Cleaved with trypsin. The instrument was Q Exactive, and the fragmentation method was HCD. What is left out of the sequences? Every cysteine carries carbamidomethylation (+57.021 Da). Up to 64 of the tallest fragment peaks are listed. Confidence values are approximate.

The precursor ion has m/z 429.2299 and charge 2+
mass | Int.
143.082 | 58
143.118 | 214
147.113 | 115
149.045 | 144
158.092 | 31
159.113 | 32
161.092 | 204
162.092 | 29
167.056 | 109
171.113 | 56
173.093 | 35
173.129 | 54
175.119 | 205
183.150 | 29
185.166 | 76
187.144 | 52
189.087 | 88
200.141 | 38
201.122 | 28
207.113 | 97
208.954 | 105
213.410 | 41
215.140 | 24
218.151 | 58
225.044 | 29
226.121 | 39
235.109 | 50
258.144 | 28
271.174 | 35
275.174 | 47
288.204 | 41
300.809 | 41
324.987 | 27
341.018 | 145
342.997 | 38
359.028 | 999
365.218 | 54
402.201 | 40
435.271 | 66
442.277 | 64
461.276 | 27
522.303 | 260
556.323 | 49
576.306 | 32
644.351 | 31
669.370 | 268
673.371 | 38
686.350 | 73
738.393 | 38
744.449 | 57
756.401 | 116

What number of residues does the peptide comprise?
7 residues.

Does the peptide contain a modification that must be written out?
No modifications to list.

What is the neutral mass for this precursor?
856.445 Da [(m/z − 1.00728) × 2].

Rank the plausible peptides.
TSFSFLR [99%]

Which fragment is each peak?
175.119 [y1]; 288.204 [y2]; 435.271 [y3]; 522.303 [y4]; 669.370 [y5]; 756.401 [y6]; 189.087 [b2]; 158.092 [y1-17]; 271.174 [y2-17]; 738.393 [y6-18]; 161.092 [a2]

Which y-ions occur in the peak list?
y1, y2, y3, y4, y5 and y6.

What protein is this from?
[Pyruvate dehydrogenase (acetyl-transferring)] kinase isozyme 4, mitochondrial (Pdk4, O54937), residues 52 to 58.

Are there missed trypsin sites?
Zero missed sites.

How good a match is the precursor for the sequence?
Expected m/z 429.2294; deviation +1.1 ppm.